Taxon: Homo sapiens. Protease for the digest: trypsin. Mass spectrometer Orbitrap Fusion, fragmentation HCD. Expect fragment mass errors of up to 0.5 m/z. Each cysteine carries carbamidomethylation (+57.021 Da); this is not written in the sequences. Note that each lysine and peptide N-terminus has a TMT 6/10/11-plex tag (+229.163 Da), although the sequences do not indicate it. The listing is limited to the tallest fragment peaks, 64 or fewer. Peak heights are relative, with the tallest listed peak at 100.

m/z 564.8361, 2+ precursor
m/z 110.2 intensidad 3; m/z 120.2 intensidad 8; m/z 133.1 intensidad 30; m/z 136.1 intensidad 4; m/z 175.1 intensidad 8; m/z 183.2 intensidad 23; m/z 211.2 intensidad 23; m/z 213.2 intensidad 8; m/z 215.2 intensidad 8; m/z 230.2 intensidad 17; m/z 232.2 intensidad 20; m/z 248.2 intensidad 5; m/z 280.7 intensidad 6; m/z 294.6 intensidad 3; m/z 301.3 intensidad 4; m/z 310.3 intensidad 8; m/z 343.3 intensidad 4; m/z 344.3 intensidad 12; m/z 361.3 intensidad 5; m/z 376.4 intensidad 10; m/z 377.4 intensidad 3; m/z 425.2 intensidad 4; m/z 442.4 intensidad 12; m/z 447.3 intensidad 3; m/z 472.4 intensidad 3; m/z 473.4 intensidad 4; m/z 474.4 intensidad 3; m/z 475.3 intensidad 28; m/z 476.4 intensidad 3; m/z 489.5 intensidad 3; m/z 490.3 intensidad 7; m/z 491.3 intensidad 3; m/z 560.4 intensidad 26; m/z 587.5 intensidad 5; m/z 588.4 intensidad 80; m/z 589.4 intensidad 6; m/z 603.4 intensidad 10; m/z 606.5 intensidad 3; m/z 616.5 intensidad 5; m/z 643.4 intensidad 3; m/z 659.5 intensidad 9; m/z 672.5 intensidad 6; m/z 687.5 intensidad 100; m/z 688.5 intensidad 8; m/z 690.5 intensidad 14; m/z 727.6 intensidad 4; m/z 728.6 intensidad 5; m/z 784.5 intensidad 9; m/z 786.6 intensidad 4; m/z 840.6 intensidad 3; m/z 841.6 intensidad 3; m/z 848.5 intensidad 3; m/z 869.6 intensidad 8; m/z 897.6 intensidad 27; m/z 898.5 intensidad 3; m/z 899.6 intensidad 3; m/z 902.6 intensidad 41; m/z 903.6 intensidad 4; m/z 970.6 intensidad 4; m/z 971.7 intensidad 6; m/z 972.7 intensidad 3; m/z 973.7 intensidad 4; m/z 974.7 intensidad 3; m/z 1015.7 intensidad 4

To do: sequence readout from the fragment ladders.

The 2+ precursor ion, m/z 564.8361, has neutral mass 1127.658 Da.

The y series goes from the C-terminus, and its starting value is water plus a proton (19.018):
y1 133.1: +114.1 = N
y2 232.2: +99.1 = V
y4 442.4: +210.2 = a mass that would fit L/I + P
From the final y ion to the full peptide (MH+): 686.3 = an unassigned stretch

Start at 1.007 (a proton) and follow the b series from the N-terminus:
b1 361.3: +360.3 = M with the terminal +229.16
b2 475.3: +114.0 = N
b3 588.4: +113.1 = L/I
b4 687.5: +99.1 = V
b5 784.5: +97.0 = P
b6 897.6: +113.1 = L/I
From the last b ion to the whole peptide (MH+ - H2O): 213.1 = a mass that would fit G + R, or N + V

The sequence assigned to this spectrum is MNIVPIVN, and its computed mass is 1127.658 Da. The masses do not tell L from I, so that choice is not read from the ladders.

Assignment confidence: confident
Assignments: 133.1 y1 | 232.2 y2 | 442.4 y4 | 361.3 b1 | 475.3 b2 | 588.4 b3 | 687.5 b4 | 784.5 b5 | 897.6 b6 | 215.2 y2-NH3 | 425.2 y4-NH3 | 447.3 a2 | 560.4 a3 | 869.6 a6 | 476.4 b2 13C | 589.4 b3 13C | 688.5 b4 13C | 898.5 b6 13C